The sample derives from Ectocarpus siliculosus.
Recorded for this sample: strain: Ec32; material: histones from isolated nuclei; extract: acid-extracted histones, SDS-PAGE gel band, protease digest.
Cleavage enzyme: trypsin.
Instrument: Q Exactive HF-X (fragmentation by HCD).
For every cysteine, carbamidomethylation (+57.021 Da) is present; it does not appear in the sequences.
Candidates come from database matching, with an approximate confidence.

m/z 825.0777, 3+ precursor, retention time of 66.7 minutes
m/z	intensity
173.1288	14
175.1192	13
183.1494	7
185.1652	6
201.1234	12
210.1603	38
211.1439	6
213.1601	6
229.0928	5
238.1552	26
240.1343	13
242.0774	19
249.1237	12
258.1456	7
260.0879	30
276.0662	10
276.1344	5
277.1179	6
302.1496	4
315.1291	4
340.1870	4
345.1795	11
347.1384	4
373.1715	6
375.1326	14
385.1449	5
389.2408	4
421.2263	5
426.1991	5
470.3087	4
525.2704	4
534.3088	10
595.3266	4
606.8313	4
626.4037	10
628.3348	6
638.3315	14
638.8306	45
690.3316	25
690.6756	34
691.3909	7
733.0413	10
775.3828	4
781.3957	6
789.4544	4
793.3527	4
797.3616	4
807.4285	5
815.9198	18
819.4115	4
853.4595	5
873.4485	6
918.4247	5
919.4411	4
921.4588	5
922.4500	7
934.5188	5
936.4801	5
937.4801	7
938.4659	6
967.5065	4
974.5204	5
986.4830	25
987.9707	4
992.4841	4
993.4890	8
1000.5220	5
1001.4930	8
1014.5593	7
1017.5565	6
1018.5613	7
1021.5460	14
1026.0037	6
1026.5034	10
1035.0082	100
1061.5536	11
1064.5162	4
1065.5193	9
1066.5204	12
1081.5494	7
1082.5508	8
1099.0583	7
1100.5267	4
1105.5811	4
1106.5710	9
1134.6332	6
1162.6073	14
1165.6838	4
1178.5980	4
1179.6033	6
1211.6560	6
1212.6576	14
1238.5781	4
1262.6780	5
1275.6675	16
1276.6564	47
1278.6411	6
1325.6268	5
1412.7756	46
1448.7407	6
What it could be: {"FEKPPEDGRFSTTSLWGSLYR": 0.90}
PTMs: none
Chemical formula: C113H165N29O34
Calculated mass: 2472.2074 Da
Precursor error: +1.6 ppm
Observed mass: 2472.211 Da
Stretches of unproven order: F1-E2, P5-D7, G8-T12, T13-L15, G17-Y20
Labelled peaks: y1 at 175.12 | y5 at 595.33 | y6 at 781.40 | y9 at 1082.55 | y14^2+ at 815.92 | y17^2+ at 986.48 | y18^2+ at 1035.01 | y19^2+ at 1099.06 | y19^3+ at 733.04 | b2 at 277.12 | y18-18^2+ at 1026.00 | y18-17^2+ at 1026.50 | a2 at 249.12 | precursor-17^3+ at 819.41 | GSL-18 internal at 240.13 | GSL internal at 258.15
Likely co-fragmented peptide: GSDLPLEEM[Oxidation]SALLEK (2+, m/z 824.41): b3 at 260.09 | b4 at 373.17 | y3 at 389.24 | y7 at 807.43 | y9 at 1065.52 | y10 at 1178.60